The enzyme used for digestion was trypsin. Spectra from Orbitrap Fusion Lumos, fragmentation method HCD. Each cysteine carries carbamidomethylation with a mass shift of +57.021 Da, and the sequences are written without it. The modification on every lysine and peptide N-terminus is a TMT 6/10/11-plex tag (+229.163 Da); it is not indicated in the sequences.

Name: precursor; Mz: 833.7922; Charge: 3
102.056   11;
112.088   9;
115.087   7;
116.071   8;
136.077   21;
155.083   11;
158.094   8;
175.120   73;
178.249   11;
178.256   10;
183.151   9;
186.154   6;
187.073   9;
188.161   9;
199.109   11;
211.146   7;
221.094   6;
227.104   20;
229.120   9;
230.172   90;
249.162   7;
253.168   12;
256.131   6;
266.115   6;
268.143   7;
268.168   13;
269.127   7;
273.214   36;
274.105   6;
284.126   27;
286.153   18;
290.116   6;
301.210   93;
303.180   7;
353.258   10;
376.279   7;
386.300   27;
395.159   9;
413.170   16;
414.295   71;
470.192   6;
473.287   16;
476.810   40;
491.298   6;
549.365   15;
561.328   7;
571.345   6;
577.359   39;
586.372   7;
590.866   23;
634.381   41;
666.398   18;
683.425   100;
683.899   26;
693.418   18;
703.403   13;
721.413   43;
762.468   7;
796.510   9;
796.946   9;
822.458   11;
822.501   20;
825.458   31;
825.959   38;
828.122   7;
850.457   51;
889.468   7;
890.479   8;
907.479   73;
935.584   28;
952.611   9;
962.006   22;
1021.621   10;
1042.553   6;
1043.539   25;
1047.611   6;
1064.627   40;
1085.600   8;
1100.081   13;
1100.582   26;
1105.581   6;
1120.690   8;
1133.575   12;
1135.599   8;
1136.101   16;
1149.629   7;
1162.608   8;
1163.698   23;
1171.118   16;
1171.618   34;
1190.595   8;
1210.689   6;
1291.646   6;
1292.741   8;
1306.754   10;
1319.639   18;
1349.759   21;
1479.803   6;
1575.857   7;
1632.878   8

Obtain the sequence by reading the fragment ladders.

Neutral mass 2498.355 Da (precursor m/z 833.7922, 3+).

y series, C-terminal end first, starting from the mass of water plus a proton (19.018):
y1 175.120: +156.102 = R
y2 303.180: +128.060 = Q
y4 473.287: +170.107 = a gap, perhaps A + V, or G + L/I
y5 586.372: +113.085 = L/I
y6 683.425: +97.053 = P
y8 952.611: +269.186 = a gap, perhaps L/I + R
MH+ exceeds the last y ion by 1546.75, corresponding to residues left unassigned

b series read N-terminus first; origin at a proton (1.007):
b1 301.210: +300.203 = A with the terminal +229.16
b2 414.295: +113.085 = L/I
b3 577.359: +163.064 = Y
b4 634.381: +57.022 = G
b5 721.413: +87.032 = S
b6 850.457: +129.044 = E
b7 907.479: +57.022 = G
b9 1133.575: +226.096 = a gap, perhaps E + P
b10 1190.595: +57.020 = G
b11 1319.639: +129.044 = E

From b 1319.639, y 952.611 and the neutral mass: 228.12 = a gap, perhaps D + L/I, or E + V

These steps get as far as ALYGSEG{226.096}GE{228.12}{269.186}PL{170.107}QR, leaving the gaps open. Mass does not tell L from I, so L stands for either.

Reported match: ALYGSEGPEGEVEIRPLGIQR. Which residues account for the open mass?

PE accounts for the 226.096 gap (calc. 226.095).
VE accounts for the 228.12 gap (calc. 228.111).
IR accounts for the 269.186 gap (calc. 269.185).
GI accounts for the 170.107 gap (calc. 170.106).
Total: 2498.333 Da calculated, 2498.355 Da from the precursor.

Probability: 99%
What each peak is: 102.056: E immonium, 112.088: R-NH3 immonium, 136.077: Y immonium, 155.083: int(GP), 158.094: y1-NH3, 175.120: y1, 183.151: int(PL-CO), 187.073: int(EG), 199.109: int(PE-CO), 211.146: int(PL), 221.094: int(YG), 227.104: int(PE), 229.120: int(EV), 230.172: tag ion, 266.115: int(EGP-H2O), 268.168: int(PLG), 273.214: a1, 274.105: int(GSE), 284.126: int(EGP), 286.153: y2-NH3, 301.210: b1, 303.180: y2, 386.300: a2, 413.170: int(EGPE), 414.295: b2, 473.287: y4, 476.810: y8++, 549.365: a3, 577.359: b3, 586.372: y5, 590.866: y10++, 634.381: b4, 666.398: y6-NH3, 683.425: y6, 683.899: y12++, 693.418: a5, 703.403: b5-H2O, 721.413: b5, 796.946: y14++, 822.458: a6, 822.501: y7-NH3, 825.458: y15++, 825.959: y15++ 13C, 828.122: precursor-NH3+++, 850.457: b6, 889.468: b7-H2O, 890.479: b7-H2O 13C, 907.479: b7, 935.584: y8-NH3, 952.611: y8, 962.006: y18++, 1042.553: b18++, 1043.539: y19++, 1064.627: y9-NH3, 1100.081: y20++, 1100.582: y20++ 13C, 1105.581: a9, 1133.575: b9, 1162.608: a10, 1163.698: y10-NH3, 1190.595: b10, 1291.646: a11, 1292.741: y11-NH3, 1319.639: b11, 1349.759: y12-NH3, 1575.857: y14-NH3, 1632.878: y15-NH3